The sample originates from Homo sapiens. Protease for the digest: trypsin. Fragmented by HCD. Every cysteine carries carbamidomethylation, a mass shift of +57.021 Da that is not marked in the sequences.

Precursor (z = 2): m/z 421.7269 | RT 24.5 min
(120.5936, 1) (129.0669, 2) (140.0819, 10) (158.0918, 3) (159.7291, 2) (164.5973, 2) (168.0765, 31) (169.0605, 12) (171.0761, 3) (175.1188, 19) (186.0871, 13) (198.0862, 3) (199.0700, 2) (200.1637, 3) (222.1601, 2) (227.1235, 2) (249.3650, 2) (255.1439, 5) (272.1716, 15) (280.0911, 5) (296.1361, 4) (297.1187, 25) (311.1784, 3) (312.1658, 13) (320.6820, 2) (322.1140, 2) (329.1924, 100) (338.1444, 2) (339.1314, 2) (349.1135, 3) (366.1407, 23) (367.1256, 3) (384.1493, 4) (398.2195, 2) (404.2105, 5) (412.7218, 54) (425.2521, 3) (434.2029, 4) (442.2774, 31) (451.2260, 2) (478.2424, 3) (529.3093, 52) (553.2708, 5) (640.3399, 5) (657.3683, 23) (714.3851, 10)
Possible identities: {"QGQSLGPR": "99%"}
Mods: none
Share of listed intensity explained: 82%
Source protein: Polyglutamylase complex subunit TTLL1 (TTLL1, O95922)
Position in protein: 400-407
Taxon: Homo sapiens
Precursor neutral mass: 841.439 Da
Residues whose order the peaks leave open: none
Matched peaks: 158.0918 [a2], 168.0765 [b2-H2O], 169.0605 [b2-NH3], 175.1188 [y1], 186.0871 [b2], 255.1439 [y2-NH3], 272.1716 [y2], 296.1361 [b3-H2O], 297.1187 [b3-NH3], 312.1658 [y3-NH3], 329.1924 [y3], 384.1493 [b4-NH3], 412.7218 [p-H2O^2], 425.2521 [y4-NH3], 442.2774 [y4], 529.3093 [y5], 553.2708 [b6-H2O], 640.3399 [y6-NH3], 657.3683 [y6], 714.3851 [y7]